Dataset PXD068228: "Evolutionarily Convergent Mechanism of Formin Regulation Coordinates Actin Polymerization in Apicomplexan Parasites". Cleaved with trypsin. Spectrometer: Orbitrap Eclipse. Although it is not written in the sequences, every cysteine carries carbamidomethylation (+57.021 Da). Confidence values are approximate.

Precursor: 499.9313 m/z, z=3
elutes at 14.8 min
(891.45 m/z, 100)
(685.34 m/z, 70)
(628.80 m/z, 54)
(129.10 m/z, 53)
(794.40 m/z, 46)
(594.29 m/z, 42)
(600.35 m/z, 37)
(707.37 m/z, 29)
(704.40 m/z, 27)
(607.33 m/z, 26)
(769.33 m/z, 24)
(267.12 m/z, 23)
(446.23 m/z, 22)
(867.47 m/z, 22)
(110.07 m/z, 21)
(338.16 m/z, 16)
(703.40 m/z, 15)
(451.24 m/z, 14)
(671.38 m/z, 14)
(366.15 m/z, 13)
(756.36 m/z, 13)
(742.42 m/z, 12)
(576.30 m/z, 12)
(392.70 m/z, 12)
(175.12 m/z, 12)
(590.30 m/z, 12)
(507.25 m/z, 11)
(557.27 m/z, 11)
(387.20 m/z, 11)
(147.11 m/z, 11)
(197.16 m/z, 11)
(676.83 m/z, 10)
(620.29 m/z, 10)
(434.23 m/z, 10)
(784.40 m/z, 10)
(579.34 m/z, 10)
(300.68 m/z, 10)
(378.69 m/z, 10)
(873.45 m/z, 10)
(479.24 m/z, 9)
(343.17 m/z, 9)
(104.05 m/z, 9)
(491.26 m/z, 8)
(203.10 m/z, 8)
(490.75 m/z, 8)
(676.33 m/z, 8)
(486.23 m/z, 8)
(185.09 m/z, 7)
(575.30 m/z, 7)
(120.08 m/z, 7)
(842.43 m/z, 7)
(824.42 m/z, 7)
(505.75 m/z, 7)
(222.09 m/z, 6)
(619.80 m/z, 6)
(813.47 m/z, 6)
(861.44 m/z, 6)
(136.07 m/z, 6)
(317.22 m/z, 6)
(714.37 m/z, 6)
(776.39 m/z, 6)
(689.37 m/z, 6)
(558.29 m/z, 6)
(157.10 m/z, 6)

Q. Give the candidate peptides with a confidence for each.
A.
  KLGGNHPSLSSASSR (high, 99%)

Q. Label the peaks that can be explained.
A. imm(H) = 110.07 | internal-PS-CO = 157.10 | y1 = 175.12 | internal-PS = 185.09 | internal-GGNH = 366.15 | b8-H2O 2+ = 387.20 | y9 2+ = 446.23 | y10-H2O 2+ = 505.75 | y5 = 507.25 | b12 2+ = 575.30 | a6 = 579.34 | b6-NH3 = 590.30 | y6 = 594.29 | b6 = 607.33 | y13-H2O 2+ = 619.80 | y13-NH3 2+ = 620.29 | y13 2+ = 628.80 | y14-H2O 2+ = 676.33 | y14-NH3 2+ = 676.83 | y14 2+ = 685.34 | y7 = 707.37 | y8-H2O = 776.39 | y8 = 794.40 | y9-H2O = 873.45 | y9 = 891.45

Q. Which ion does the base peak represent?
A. The ion at m/z 891.45 is y9, corresponding to the last 9 residues (PSLSSASSR), charge 1+.

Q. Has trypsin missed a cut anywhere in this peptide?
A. 1 skipped, after K1.

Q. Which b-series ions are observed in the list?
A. b6 and b12.